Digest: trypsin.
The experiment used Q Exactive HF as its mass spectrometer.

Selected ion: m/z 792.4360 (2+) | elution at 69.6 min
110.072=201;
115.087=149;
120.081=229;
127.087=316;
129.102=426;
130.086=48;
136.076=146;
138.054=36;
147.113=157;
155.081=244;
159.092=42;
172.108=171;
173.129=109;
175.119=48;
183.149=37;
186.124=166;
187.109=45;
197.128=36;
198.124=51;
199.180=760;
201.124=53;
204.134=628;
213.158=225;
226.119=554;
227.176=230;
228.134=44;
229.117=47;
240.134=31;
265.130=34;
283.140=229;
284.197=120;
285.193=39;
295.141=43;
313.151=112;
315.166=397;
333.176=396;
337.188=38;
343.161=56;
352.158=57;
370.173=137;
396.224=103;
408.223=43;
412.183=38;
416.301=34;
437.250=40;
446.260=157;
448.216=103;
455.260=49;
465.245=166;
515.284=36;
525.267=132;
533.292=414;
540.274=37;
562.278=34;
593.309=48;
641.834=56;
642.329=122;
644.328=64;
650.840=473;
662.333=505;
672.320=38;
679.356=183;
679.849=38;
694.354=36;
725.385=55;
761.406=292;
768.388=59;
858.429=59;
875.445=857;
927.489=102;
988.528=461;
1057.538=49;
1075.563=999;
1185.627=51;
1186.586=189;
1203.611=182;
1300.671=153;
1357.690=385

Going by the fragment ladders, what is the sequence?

Converting the precursor at m/z 792.4360 (2+) to neutral mass gives 1582.857 Da.

We read the y series from the C-terminus, starting from water plus a proton (19.018):
y1 147.113: +128.095 = K
y2 204.134: +57.021 = G
y3 333.176: +129.042 = E
y4 446.260: +113.084 = L/I
y5 533.292: +87.032 = S
y6 662.333: +129.041 = E
y7 761.406: +99.073 = V
y8 875.445: +114.039 = N
y9 988.528: +113.083 = L/I
y10 1075.563: +87.035 = S
y11 1203.611: +128.048 = Q
y12 1300.671: +97.060 = P
y13 1357.690: +57.019 = G
Remainder from the last y ion to MH+: 226.17 = maybe L/I + L/I

b series, N-terminal residue first, counted from a proton (1.007):
b2 227.176: +226.169 = maybe L/I + L/I
b3 284.197: +57.021 = G

From these steps alone: <226.169>GPQSLNVESLEGK. Each L may be isoleucine.

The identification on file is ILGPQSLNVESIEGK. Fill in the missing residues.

The gap of 226.169 is IL, calculated 226.168.
Whole peptide: calculated 1582.857 Da, measured 1582.857.

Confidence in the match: 99%
Identified fragments:
* 1075.563 = y10
* 875.445 = y8
* 199.180 = a2
* 204.134 = y2
* 226.119 = int. PQ
* 662.333 = y6
* 650.840 = y12++
* 988.528 = y9
* 129.102 = y1-H2O
* 533.292 = y5
* 315.166 = y3-H2O
* 333.176 = y3
* 1357.690 = y13
* 127.087 = int. GP-CO
* 761.406 = y7
* 155.081 = int. GP
* 227.176 = b2
* 283.140 = int. GPQ
* 1186.586 = y11-NH3
* 679.356 = y13++
* 1203.611 = y11
* 186.124 = y2-H2O
* 147.113 = y1
* 446.260 = y4
* 1300.671 = y12
* 370.173 = int. GPQS
* 642.329 = y12-NH3++
* 284.197 = b3
* 313.151 = int. PQS
* 173.129 = int. SL-CO
* 396.224 = int. LGPQ
* 644.328 = y6-H2O
* 343.161 = int. NVE
* 641.834 = y12-H2O++
* 201.124 = int. SL
* 198.124 = int. PQ-CO
* 130.086 = y1-NH3
* 593.309 = y11-H2O++
* 229.117 = int. VE
* 187.109 = y2-NH3
* 228.134 = int. LN
* 295.141 = int. PQS-H2O
* 540.274 = int. PQSLN
* 515.284 = y5-H2O